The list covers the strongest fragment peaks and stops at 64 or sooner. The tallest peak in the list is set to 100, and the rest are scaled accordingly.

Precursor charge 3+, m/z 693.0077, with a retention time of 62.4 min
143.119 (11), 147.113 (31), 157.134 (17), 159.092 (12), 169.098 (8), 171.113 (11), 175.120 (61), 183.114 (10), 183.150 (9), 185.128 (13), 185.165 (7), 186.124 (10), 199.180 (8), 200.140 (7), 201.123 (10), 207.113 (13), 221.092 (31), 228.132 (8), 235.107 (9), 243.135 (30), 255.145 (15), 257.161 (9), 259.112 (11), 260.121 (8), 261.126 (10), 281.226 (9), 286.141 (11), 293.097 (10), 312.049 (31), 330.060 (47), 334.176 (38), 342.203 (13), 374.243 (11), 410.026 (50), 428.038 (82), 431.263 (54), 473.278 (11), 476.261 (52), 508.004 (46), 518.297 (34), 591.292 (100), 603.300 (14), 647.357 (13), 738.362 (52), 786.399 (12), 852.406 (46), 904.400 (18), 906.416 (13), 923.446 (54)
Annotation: y1 +K (147.11), y4 +GGL (374.24), y5 +G (431.26), y6 +C[+57.0215] (591.29), y7 +F (738.36), y8 +N (852.41), y9 +A (923.45), b2 +YG (221.09), b3 +I (334.18), b5 +IA (518.30), y9-NH3 (906.42), int. LGD (286.14)
Peptide call: YGIIALGDSTYANFC[+57.0215]GGGLK - secure, 99%
Modified residues: carbamidomethylation on C15; Chemical formula: C93H141N23O29S; Theoretical neutral mass: 2075.9986 Da; Mass error: +1.3 ppm; Share of listed intensity explained: 40%; Cleavages seen: 10 of 19; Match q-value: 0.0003; Protein match: Flavodoxin (yqcA, A6TD63); Location: 85-104; Measured neutral mass: 2076.001 Da; Stretches of unproven order: Y1-G2, I4-A5, L6-Y11, G17-L19

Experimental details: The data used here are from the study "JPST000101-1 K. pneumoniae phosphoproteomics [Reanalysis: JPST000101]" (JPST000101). Taxonomy: Klebsiella pneumoniae. Sample conditions: extract: phosphopeptide enrichment. The digesting enzyme was trypsin. MS/MS acquired on TripleTOF 5600.